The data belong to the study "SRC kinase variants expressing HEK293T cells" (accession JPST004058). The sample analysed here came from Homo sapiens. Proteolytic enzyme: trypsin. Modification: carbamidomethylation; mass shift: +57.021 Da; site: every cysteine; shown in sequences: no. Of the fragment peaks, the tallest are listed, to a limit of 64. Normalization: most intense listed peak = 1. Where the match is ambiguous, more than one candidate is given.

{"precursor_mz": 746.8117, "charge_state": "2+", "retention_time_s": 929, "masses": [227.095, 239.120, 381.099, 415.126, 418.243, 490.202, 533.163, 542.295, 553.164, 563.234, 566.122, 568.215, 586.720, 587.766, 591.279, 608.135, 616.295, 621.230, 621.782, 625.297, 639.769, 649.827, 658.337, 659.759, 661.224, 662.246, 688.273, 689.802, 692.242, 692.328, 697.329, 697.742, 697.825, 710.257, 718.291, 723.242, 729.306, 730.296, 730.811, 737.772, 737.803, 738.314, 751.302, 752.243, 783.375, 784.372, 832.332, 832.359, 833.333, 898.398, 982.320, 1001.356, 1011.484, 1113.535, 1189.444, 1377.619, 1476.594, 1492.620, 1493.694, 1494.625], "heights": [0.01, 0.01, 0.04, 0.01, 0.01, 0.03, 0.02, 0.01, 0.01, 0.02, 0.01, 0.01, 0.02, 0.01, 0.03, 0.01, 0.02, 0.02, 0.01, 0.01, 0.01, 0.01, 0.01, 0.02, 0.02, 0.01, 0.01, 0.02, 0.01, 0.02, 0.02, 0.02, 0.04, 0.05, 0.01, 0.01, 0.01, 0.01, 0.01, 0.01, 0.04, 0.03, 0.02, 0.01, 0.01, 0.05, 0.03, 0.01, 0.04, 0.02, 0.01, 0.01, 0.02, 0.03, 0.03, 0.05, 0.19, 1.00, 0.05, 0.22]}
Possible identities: {"CCKGGPDEDAVER": "possible"}
Precursor neutral mass: 1491.609 Da
Peak annotations: 586.720: b11-NH3++; 659.759: b12++; 737.803: parent-H2O++; 1001.356: b9-H2O; 1189.444: b11; 1492.620: parent